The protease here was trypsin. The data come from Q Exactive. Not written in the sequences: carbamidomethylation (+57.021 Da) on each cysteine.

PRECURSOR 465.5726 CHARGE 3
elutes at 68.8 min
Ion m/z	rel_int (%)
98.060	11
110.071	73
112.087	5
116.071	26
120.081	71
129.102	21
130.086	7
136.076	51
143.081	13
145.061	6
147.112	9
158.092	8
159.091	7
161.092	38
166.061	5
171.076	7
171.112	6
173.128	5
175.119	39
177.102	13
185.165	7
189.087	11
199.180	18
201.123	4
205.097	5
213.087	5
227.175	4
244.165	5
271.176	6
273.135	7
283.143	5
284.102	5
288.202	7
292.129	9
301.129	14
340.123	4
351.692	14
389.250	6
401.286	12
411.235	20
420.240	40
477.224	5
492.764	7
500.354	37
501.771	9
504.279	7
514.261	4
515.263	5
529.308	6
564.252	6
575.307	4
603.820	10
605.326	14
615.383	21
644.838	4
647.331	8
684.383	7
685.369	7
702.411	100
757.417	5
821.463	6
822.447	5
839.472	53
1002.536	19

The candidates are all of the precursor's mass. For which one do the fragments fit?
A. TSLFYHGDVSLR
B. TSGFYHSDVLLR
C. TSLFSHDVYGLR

B. Per candidate, the matched b and y ions number 5 for A, 14 for B and 5 for C.

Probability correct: 0.99
Fragment annotation:
- 110.071: immonium H
- 112.087: immonium R-NH3
- 120.081: immonium F
- 136.076: immonium Y
- 145.061: int SG
- 158.092: y1-NH3
- 161.092: a2
- 171.076: b2-H2O
- 175.119: y1
- 177.102: int GF-CO
- 189.087: b2
- 199.180: int LL-CO
- 205.097: int GF
- 227.175: int LL
- 271.176: y2-NH3
- 273.135: int YH-CO
- 288.202: y2
- 292.129: int SGF
- 301.129: int YH
- 340.123: int HSD
- 401.286: y3
- 411.235: y7-H2O 2+
- 420.240: y7 2+
- 492.764: y8-H2O 2+
- 500.354: y4
- 501.771: y8 2+
- 575.307: y9 2+
- 603.820: y10 2+
- 615.383: y5
- 647.331: y11 2+
- 702.411: y6
- 821.463: y7-H2O
- 822.447: y7-NH3
- 839.472: y7
- 1002.536: y8